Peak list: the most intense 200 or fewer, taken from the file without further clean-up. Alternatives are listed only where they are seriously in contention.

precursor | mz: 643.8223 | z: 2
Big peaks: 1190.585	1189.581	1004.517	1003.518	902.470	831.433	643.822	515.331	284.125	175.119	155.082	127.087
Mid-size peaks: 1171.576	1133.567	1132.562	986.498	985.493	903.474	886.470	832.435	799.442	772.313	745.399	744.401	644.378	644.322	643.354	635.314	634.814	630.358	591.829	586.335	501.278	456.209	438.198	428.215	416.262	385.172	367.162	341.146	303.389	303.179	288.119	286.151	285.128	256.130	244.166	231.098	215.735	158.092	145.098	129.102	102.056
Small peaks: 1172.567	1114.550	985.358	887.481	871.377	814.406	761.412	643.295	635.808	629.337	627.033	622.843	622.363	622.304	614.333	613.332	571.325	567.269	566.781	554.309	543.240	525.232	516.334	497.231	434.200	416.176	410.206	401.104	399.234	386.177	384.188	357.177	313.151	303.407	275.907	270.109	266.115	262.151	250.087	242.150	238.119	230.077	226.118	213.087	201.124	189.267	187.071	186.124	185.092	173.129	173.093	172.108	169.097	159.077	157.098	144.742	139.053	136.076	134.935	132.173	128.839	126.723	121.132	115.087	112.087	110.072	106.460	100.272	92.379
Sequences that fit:
#1 PGETASNDVLQR	99%
Chemical formula: C52H87N17O21 | Mass error: +3.0 ppm | Explained intensity: 81% | Source protein: Tungsten-containing formylmethanofuran dehydrogenase 2 subunit B (fwdB, Q6LWL8) | Residues: 324-335 | Termini: one end was not made by the enzyme | Residues the ladder does not order: none
Marked peaks:
175.12  y1
303.18  y2
416.26  y3
515.33  y4
630.36  y5
744.40  y6
831.43  y7
902.47  y8
1003.52  y9
1132.56  y10
566.78  y10 2+
1189.58  y11
155.08  b2
284.13  b3
385.17  b4
456.21  b5
543.24  b6
772.31  b8
871.38  b9
158.09  y1-NH3
286.15  y2-NH3
399.23  y3-NH3
613.33  y5-NH3
814.41  y7-NH3
1114.55  y10-H2O
1171.58  y11-H2O
266.12  b3-H2O
367.16  b4-H2O
438.20  b5-H2O
525.23  b6-H2O
127.09  a2
256.13  a3
357.18  a4
428.22  a5
634.81  prec-H2O 2+
643.82  prec 2+
145.10  int TA-CO
159.08  int AS
173.09  int TA
187.07  int GE
213.09  int ET-H2O
230.08  int ND
231.10  int ET
242.15  int LQ
270.11  int GET-H2O
288.12  int GET
416.18  int SNDV
102.06  immonium E
112.09  immonium R-NH3
285.13  b3 isotope
386.18  b4 isotope
516.33  y4 isotope
614.33  y5-NH3 isotope
635.31  prec-H2O 2+ isotope
644.32  prec 2+ isotope
745.40  y6 isotope
832.44  y7 isotope
903.47  y8 isotope
1004.52  y9 isotope
1133.57  y10 isotope
1190.59  y11 isotope

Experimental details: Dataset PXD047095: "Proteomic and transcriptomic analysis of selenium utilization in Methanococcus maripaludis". The sample comes from Methanococcus maripaludis. Conditions of this sample: strain: JJ (DSM 2067); genome: CP026606; material: cells; medium: McSe medium. Digest: trypsin. Instrument: Q Exactive, HCD.